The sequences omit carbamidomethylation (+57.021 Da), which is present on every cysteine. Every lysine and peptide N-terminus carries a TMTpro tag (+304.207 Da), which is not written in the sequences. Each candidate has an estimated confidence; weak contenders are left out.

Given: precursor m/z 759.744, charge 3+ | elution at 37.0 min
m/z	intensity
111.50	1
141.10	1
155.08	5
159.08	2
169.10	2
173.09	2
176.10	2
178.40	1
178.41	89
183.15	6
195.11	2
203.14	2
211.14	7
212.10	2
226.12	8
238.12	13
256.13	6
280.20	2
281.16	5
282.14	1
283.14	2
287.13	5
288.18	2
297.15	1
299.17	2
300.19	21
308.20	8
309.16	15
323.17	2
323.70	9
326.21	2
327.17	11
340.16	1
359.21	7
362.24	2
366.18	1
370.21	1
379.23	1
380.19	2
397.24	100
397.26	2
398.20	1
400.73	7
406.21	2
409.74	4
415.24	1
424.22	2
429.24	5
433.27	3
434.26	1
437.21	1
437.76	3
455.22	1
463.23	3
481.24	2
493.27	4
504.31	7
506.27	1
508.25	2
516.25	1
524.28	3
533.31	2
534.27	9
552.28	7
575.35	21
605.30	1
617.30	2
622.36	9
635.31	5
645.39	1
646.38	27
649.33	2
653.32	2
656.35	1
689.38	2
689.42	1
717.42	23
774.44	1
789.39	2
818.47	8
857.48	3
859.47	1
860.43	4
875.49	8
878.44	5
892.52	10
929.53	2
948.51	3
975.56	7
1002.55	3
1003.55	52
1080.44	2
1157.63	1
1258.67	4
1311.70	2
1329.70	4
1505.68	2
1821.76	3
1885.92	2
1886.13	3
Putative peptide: GAAAAATGQPGTAPAGTPGAPPLA (0.99)
Modified residues: only the fixed ones | Elemental formula: C93[13C]7H162N26[15N]2O32 | Intensity explained: 61% | Taxon: Homo sapiens | Precursor neutral mass: 2276.210 Da | Order taken from the database: P10-G11, P14-T17, P18-A20, L23-A24
Assigned peaks: 397.24 = y4, 1003.55 = b9, 646.38 = b5, 717.42 = b6, 575.35 = b4, 300.19 = y3, 238.12 = PGT-H2O internal, 327.17 = PGTA internal, 622.36 = y7, 226.12 = QP internal, 875.49 = b8, 818.47 = b7, 308.20 = PPL internal, 975.56 = a9, 504.31 = b3, 211.14 = PL internal, 256.13 = PGT internal, 183.15 = PL-CO internal, 155.08 = PG internal, 287.13 = TGQ internal, 1329.70 = b13, 1258.67 = b12, 857.48 = b8-H2O, 948.51 = y11, 433.27 = b2, 169.10 = AP internal, 195.11 = PP internal, 203.14 = y2, 481.24 = PAGTPG internal, 362.24 = b1, 1311.70 = b13-H2O, 283.14 = GQP internal, 323.17 = PGAP internal, 159.08 = TG internal, 173.09 = AT internal, 533.31 = PGAPPL internal, 424.22 = PGTAP internal, 1157.63 = b11, 340.16 = GQPG internal, 141.10 = AP-CO internal, 689.42 = a6, 379.23 = y4-H2O, 297.15 = APAG internal

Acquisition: Sample source (organism): Homo sapiens. Experimental condition: strain: HCT116; material: cell lysate; extract: soluble fraction after 48-58 °C heat gradient; multiplexed treatments: water control, O-acetyl-ADP-ribose, ADP-ribose, nicotinamide, NAD, AMP (1 mM each). Digestion: trypsin. MS/MS on Orbitrap Fusion Lumos, fragmentation by HCD.